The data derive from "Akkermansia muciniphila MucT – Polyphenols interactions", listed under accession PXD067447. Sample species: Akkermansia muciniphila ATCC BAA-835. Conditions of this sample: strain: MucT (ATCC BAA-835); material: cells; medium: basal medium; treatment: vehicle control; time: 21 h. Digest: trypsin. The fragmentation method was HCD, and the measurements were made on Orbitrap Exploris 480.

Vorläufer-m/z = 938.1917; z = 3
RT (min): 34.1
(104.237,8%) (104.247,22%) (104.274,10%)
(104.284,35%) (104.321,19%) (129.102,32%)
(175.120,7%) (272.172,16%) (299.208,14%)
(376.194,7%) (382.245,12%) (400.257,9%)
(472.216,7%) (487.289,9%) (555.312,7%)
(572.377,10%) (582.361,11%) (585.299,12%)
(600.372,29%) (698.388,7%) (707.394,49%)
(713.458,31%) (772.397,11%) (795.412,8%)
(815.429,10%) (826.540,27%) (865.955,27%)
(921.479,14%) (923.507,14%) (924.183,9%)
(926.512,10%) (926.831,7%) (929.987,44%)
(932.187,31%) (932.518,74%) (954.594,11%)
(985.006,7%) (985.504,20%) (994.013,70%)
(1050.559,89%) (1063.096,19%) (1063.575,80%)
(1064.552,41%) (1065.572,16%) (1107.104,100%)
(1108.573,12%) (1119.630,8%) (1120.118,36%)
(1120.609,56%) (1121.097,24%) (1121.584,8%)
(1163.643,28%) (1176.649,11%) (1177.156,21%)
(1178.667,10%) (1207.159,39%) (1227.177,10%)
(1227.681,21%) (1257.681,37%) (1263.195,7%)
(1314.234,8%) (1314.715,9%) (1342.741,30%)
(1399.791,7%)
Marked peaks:
  175.12 y1
  299.21 b3
  376.19 y3
  382.25 b4-H2O
  400.26 b4
  487.29 b5
  572.38 a6
  582.36 b6-H2O
  600.37 b6
  698.39 y13-H2O^2+
  707.39 y13^2+
  713.46 b7
  772.40 y7
  815.43 y15^2+
  826.54 b8
  865.96 y16^2+
  921.48 y17-NH3^2+
  929.99 y17^2+
  932.19 p-H2O^3+
  932.52 p-NH3^3+
  954.59 b9
  985.01 y18-H2O^2+
  985.50 y18-NH3^2+
  994.01 y18^2+
  1050.56 y19^2+
  1107.10 y20^2+
  1163.64 y21^2+
  1207.16 y22^2+
  1257.68 y23^2+
  1314.23 y24^2+
  1342.74 y25^2+
  1399.79 b13
Peptide matches: {"KGLTSILLQQTTDTTGIIRPLGENSR": "99%"}
PTMs: none
Monoisotopic mass: 2811.5454 Da
Cleavages seen: 15 of 25
From protein: non-specific protein-tyrosine kinase (Amuc_2078, B2UPB6)
Observed mass: 2811.553 Da